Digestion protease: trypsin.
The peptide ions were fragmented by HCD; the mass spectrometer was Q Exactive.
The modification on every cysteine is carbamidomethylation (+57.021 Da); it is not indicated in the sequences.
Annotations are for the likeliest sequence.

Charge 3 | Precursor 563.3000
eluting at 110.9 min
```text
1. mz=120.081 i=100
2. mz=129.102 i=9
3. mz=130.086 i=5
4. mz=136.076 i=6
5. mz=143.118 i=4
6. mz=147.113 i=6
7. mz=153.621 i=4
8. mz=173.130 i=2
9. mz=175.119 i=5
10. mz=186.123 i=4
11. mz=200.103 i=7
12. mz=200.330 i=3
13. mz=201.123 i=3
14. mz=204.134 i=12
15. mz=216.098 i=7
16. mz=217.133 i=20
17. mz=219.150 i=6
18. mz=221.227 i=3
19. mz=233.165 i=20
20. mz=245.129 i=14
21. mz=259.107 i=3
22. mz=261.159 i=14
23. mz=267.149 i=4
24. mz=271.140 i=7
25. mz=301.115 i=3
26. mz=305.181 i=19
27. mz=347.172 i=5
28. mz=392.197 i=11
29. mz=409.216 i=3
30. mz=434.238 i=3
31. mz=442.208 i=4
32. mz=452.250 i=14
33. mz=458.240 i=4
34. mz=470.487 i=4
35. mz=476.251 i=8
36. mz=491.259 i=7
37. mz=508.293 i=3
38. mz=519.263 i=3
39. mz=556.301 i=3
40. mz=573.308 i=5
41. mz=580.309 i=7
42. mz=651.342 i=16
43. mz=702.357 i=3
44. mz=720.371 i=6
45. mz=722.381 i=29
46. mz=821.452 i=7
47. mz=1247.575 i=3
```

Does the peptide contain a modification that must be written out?
No, none.

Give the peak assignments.
120.081 = F immonium, 129.102 = y1-H2O+, 130.086 = y1-NH3+, 147.113 = y1+, 186.123 = y2-H2O+, 200.103 = internal AQ, 201.123 = internal LS, 204.134 = y2+, 216.098 = internal SQ, 217.133 = internal PF-CO, 233.165 = a2+, 245.129 = internal PF, 261.159 = b2+, 271.140 = internal AAQ, 305.181 = y3+, 347.172 = internal AQF, 392.197 = internal PFF, 434.238 = y4-H2O+, 452.250 = y4+, 458.240 = b4-H2O+, 476.251 = b4+, 573.308 = b5+, 580.309 = y5+, 651.342 = y6+, 702.357 = b6-H2O+, 720.371 = b6+, 722.381 = y7+, 821.452 = y8+

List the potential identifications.
- FLSQPFFVAAQFTGK | 0.99

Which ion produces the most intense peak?
The signal at m/z 120.081 is annotated F immonium: the immonium ion of phenylalanine.

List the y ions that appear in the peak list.
y1, y2, y3, y4, y5, y6, y7 and y8.

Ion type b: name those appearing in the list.
b2, b4, b5 and b6.